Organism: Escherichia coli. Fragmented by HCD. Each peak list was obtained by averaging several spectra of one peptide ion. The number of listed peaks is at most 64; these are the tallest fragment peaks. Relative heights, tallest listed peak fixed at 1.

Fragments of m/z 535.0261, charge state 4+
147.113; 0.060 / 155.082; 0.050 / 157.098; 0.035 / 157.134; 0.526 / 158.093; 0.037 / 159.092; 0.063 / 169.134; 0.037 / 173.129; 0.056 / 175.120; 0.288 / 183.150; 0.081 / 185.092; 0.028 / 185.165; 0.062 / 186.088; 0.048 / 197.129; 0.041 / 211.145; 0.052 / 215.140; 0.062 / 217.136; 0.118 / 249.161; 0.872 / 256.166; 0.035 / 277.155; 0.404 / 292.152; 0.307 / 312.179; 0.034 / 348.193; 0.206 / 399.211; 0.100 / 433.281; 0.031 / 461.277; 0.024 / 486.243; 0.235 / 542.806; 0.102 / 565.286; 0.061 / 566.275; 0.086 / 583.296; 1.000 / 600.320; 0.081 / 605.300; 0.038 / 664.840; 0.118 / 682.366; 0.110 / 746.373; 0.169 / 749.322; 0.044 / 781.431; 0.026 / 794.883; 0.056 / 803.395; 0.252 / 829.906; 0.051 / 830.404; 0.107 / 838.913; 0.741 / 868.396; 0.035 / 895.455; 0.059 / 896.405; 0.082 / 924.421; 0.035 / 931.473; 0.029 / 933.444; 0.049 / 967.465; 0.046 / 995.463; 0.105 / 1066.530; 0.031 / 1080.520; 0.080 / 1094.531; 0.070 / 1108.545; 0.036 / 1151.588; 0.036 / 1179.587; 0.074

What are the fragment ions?
* 175.120 = y1 +R
* 312.179 = y2 +H
* 399.211 = y3 +S
* 486.243 = y4 +S
* 583.296 = y5 +P
* 292.152 = y5++
* 682.366 = y6 +V
* 781.431 = y7 +V
* 542.806 = y9++ +RF
* 600.320 = y10++ +D
* 664.840 = y11++ +E
* 746.373 = y12++ +Y
* 803.395 = y13++ +N
* 838.913 = y14++ +A
* 895.455 = y15++ +I
* 277.155 = b2 +YL
* 348.193 = b3 +A
* 461.277 = b4 +I
* 605.300 = b10++
* 158.093 = y1-NH3
* 565.286 = y5-H2O
* 566.275 = y5-NH3
* 794.883 = y13-NH3++
* 829.906 = y14-H2O++
* 830.404 = y14-NH3++
* 249.161 = a2
* 433.281 = a4
* 157.098 = int. PS-CO
* 169.134 = int. VP-CO
* 185.092 = int. PS
* 186.088 = int. AN
* 197.129 = int. VP
* 256.166 = int. AIA

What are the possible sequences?
1. YLAIANYEDRFVVPSSHR, 99%

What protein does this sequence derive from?
Respiratory nitrate reductase 1 beta chain (narH, P11349), residues 446 to 463.

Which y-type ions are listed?
y1, y2, y3, y4, y5, y6, y7, y9, y10, y11, y12, y13, y14 and y15.

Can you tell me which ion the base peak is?
The identity of the m/z 583.296 peak is y5: the last 5 residues (PSSHR), charge 1+.

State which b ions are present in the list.
b2, b3, b4 and b10.